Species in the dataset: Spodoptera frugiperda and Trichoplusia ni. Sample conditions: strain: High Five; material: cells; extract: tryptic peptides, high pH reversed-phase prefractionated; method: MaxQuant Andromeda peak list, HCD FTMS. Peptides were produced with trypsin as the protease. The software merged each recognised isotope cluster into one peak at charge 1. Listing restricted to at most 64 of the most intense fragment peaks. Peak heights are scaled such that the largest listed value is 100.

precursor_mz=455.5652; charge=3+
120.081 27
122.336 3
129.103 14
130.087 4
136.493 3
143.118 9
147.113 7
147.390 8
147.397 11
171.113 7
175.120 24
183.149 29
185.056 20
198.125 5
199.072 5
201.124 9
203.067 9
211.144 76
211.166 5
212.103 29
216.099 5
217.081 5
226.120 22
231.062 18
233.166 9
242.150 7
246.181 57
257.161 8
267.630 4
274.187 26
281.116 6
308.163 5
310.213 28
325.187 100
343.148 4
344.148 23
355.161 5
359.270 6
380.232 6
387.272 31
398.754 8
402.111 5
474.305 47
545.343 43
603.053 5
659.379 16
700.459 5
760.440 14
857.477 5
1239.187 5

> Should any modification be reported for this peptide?
Negative.

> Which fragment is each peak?
imm. F at 120.081, y(1) at 175.120, a(2) at 203.067, b(2) at 231.062, y(2)-NH3 at 257.161, y(2) at 274.187, b(3) at 344.148, y(3) at 387.272, y(4) at 474.305, y(5) at 545.343, y(6) at 659.379, y(7) at 760.440

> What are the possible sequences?
* DDLFNTNASIVR (very high, 99%)

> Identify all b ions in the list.
b2 and b3.